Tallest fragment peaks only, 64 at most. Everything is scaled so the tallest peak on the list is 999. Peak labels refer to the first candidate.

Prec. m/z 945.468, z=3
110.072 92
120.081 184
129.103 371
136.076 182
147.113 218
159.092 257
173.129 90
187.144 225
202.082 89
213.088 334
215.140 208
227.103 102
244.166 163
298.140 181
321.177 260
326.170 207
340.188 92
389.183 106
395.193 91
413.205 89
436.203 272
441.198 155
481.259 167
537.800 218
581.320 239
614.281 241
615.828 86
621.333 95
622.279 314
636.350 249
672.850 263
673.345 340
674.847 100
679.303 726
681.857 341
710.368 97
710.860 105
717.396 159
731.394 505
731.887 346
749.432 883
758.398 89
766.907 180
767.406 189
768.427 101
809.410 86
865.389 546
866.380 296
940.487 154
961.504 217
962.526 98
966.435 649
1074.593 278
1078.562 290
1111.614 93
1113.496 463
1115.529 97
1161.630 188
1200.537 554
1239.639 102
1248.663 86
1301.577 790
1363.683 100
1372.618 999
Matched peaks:
147.113: y1 +K
321.177: y3 +SS
436.203: y4 +D
622.279: y5 +W
679.303: y6 +G
865.389: y7 +W
966.435: y8 +T
1113.496: y9 +F
1200.537: y10 +S
1301.577: y11 +T
1372.618: y12 +A
636.350: b5
749.432: b6 +I
961.504: b8 +PD
481.259: b8++
1074.593: b9 +L
537.800: b9++
1161.630: b10 +S
581.320: b10++
1248.663: b11 +S
681.857: b12++ +N
731.394: b13++ +V
766.907: b14++ +A
129.103: y1-H2O
615.828: b11-H2O++
672.850: b12-H2O++
673.345: b12-NH3++
758.398: b14-NH3++
202.082: internal SN
213.088: internal PD
326.170: internal IPD
340.188: internal EIP
413.205: internal PDLS
614.281: internal PDLSSN
110.072: imm. H
120.081: imm. F
159.092: imm. W
767.406: b14++ 13C
Match: KHLQEIPDLSSNVATSFTWGWDSSK at M+1
Match probability: 90%
Competing matches: none found
Mods: none
Molecular formula: C127H189N33O41
Monoisotopic mass: 2832.3719 Da
Protein's organism: Homo sapiens
Measured neutral mass: 2833.382 Da (M+1 peak)
Residues whose order the peaks leave open: K1-E5, P7-D8

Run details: The sample was sourced from Homo sapiens. The protein sample was treated with trypsin for digestion. Fragmentation was done with HCD.